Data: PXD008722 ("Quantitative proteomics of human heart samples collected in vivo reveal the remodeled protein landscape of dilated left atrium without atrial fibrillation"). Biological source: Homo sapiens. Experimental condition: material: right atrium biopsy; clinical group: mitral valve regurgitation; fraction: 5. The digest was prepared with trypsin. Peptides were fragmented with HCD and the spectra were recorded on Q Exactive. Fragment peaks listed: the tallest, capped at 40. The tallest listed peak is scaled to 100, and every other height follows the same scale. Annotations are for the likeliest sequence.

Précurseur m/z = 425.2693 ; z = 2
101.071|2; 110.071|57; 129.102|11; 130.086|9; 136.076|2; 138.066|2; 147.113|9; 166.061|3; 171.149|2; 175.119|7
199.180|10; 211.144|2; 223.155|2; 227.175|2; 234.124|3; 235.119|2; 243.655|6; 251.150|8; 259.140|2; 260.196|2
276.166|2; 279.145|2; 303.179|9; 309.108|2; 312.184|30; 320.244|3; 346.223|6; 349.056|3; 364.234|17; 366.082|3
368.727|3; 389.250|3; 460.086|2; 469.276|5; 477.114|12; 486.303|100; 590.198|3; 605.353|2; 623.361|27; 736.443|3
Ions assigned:
175.119: y1 +R
276.166: y2 +T
389.250: y3 +L
486.303: y4 +P
243.655: y4 2+
623.361: y5 +H
312.184: y5 2+
736.443: y6 +L
368.727: y6 2+
227.175: b2 +IL
364.234: b3 +H
259.140: y2-NH3
469.276: y4-NH3
605.353: y5-H2O
303.179: y5-H2O 2+
346.223: b3-H2O
199.180: a2
211.144: internal-PL
223.155: internal-LH-CO
235.119: internal-HP
251.150: internal-LH
110.071: immonium H
Ranking:
#1 ILHPLTR, 0.99
Elemental formula: C39H68N12O9
Monoisotopic mass: 848.5232 Da
Source protein: Isoform 2 of Dystonin (DST, Q03001-8)
Residues: 5007-5013
Protein's organism: Homo sapiens
Neutral mass: 848.524 Da